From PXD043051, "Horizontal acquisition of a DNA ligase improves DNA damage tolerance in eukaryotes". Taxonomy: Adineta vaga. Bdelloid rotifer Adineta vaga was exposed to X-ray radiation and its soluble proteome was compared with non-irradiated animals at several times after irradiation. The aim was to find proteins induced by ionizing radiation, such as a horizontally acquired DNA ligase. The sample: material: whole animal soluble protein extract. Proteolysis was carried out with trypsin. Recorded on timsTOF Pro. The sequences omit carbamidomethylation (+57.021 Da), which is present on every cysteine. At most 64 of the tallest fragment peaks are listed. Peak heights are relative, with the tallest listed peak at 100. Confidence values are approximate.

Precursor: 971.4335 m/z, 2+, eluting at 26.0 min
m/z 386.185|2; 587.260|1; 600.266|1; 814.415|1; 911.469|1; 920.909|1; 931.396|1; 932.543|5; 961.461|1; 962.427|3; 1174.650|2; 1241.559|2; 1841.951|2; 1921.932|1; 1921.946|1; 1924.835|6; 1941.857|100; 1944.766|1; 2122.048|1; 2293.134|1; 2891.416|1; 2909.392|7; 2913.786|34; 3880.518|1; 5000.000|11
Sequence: THFSNNTESEQEYSLR
Posterior probability: 0.90
Modifications: none
Calculated mass: 1940.8500 Da
Mass error: +1.2 ppm
Bond coverage: 5 of 15
Stretches of unproven order: H2-F3, S4-N5, T7-E8, S9-R16
Fragment annotation: prec (1941.857), prec-H2O++ (962.427), b3 (386.185), y10 (1241.559), b5 (587.260), y15++ (920.909), b8 (931.396)